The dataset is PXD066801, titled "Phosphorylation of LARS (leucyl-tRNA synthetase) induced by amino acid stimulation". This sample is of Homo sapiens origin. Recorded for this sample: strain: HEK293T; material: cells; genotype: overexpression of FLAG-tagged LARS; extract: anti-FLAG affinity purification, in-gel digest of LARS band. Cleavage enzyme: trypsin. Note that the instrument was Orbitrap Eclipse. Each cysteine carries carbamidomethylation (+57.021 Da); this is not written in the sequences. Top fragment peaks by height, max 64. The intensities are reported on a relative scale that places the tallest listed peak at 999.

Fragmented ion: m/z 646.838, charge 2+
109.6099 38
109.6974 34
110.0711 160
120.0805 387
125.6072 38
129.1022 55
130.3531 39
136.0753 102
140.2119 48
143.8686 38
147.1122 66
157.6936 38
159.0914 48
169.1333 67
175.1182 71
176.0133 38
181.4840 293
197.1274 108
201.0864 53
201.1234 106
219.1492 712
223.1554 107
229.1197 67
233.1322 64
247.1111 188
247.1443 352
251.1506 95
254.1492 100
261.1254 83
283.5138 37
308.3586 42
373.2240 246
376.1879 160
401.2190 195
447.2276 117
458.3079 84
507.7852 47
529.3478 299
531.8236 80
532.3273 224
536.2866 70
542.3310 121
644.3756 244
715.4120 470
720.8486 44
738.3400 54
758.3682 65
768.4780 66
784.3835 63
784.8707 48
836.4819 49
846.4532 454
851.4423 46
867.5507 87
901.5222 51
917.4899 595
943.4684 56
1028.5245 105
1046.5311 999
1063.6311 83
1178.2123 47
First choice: FVEAMADAGILR (0.99)
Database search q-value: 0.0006; Protein: Leucine--tRNA ligase, cytoplasmic (LARS1, Q9P2J5); Location: 755-766; Species: Homo sapiens; Precursor neutral mass: 1291.661 Da; Peptide ends: one end was not made by the enzyme
Peak assignments:
175.12,y1
458.31,y4
529.35,y5
644.38,y6
715.41,y7
846.45,y8
917.49,y9
1046.53,y10
247.14,b2
376.19,b3
447.23,b4
1028.52,y10-H2O
219.15,a2
201.09,int(EA)
201.12,int(VE-CO)
229.12,int(VE)
120.08,immonium F